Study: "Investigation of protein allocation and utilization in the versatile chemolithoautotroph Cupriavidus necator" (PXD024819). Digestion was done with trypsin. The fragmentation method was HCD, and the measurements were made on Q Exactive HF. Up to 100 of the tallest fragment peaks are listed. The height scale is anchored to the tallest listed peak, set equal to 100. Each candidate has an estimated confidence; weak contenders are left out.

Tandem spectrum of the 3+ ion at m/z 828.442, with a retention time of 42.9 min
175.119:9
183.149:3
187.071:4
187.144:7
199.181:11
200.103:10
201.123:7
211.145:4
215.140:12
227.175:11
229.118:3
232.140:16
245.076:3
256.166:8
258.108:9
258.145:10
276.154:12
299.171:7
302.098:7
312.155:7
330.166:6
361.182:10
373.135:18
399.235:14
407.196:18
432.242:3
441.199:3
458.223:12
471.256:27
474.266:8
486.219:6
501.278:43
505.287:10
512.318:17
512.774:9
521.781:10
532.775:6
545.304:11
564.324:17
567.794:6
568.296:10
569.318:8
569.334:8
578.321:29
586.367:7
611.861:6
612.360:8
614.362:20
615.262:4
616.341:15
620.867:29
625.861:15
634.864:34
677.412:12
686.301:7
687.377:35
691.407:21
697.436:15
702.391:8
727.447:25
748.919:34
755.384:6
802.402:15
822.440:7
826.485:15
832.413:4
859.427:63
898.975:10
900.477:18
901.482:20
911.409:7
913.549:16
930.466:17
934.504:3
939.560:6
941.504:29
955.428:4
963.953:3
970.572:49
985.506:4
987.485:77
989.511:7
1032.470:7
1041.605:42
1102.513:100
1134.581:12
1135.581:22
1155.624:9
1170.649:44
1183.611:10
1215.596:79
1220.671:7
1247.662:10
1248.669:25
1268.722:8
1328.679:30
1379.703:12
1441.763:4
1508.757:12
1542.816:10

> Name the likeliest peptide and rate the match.
RIEIGKEN[Deamidated]TIIIDGAGDAAAIEGR 99%

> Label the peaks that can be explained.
[(175.12, "y1"), (187.07, "int DA"), (187.14, "int TI-CO"), (199.18, "int II-CO"), (201.12, "int ID-CO"), (215.14, "int TI"), (227.18, "int II"), (229.12, "int ID"), (232.14, "y2"), (245.08, "int EN[Deamidated]"), (256.17, "int AAI"), (258.11, "int DAA"), (258.15, "int KE"), (312.16, "int N[Deamidated]TI-H2O"), (330.17, "int N[Deamidated]TI"), (361.18, "y3"), (399.24, "b3"), (471.26, "b8 2+"), (474.27, "y4"), (512.32, "b4"), (512.77, "b9-H2O 2+"), (521.78, "b9 2+"), (545.30, "y5"), (569.32, "b10-H2O 2+"), (578.32, "b10 2+"), (616.34, "y6"), (625.86, "b11-H2O 2+"), (634.86, "b11 2+"), (687.38, "y7"), (691.41, "b12 2+"), (697.44, "b6"), (748.92, "b13 2+"), (802.40, "y8"), (822.44, "precursor-H2O 3+"), (826.49, "b7"), (859.43, "y9"), (898.98, "b17 2+"), (930.47, "y10"), (941.50, "b8"), (987.49, "y11"), (1102.51, "y12"), (1215.60, "y13"), (1268.72, "b11"), (1328.68, "y14"), (1441.76, "y15"), (1542.82, "y16")]